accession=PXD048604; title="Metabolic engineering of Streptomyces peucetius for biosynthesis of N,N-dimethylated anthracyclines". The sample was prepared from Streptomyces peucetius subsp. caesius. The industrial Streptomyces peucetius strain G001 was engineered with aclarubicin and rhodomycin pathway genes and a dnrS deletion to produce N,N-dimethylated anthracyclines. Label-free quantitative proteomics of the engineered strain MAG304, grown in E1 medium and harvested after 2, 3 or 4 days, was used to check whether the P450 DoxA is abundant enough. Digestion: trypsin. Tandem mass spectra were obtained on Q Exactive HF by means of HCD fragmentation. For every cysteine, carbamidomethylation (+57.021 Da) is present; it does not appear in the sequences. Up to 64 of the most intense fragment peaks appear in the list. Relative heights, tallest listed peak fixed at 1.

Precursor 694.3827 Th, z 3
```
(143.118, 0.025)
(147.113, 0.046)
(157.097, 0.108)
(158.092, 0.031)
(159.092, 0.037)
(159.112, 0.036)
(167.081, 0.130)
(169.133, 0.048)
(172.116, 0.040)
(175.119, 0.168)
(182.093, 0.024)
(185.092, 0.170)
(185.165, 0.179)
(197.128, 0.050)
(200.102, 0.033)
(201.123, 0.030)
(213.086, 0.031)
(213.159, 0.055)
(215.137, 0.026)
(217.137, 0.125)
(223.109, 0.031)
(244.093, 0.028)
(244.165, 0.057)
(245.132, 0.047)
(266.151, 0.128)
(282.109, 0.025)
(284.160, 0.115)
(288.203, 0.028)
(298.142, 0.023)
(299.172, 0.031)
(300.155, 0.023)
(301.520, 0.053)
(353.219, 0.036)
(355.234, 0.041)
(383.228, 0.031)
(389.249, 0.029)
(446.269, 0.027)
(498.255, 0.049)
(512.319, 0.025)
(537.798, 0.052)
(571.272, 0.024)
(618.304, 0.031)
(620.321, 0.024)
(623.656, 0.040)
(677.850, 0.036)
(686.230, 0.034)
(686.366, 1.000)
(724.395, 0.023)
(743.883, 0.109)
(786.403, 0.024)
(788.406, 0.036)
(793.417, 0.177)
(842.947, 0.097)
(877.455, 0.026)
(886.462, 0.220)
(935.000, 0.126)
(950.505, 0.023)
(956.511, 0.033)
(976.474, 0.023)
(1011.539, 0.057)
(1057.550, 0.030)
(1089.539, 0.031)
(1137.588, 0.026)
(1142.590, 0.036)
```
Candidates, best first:
1. VLPSVVDPAETAVERETIR (0.99)
Molecular formula: C90H153N25O31 | Calculated monoisotopic mass: 2080.1164 Da | Precursor error: +4.7 ppm | Bond coverage: 10 of 18 | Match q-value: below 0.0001 | Order not shown by the fragments: V1-L2, P8-E10, T11-E16
Marked peaks: 175.12 = y1+ | 288.20 = y2+ | 389.25 = y3+ | 537.80 = y9++ | 686.37 = y12++ | 743.88 = y13++ | 793.42 = y14++ | 842.95 = y15++ | 886.46 = y16++ | 935.00 = y17++ | 213.16 = b2+ | 158.09 = y1-NH3+ | 786.40 = y6-NH3+ | 956.51 = y8-NH3+ | 677.85 = y12-NH3++ | 877.46 = y16-H2O++ | 185.17 = a2+ | 157.10 = internal PS-CO | 167.08 = internal PS-H2O | 185.09 = internal PS | 197.13 = internal TI-H2O | 213.09 = internal DP | 215.14 = internal TI | 266.15 = internal PSV-H2O | 284.16 = internal PSV | 298.14 = internal PAE | 300.16 = internal AVE | 383.23 = internal PSVV | 498.26 = internal PSVVD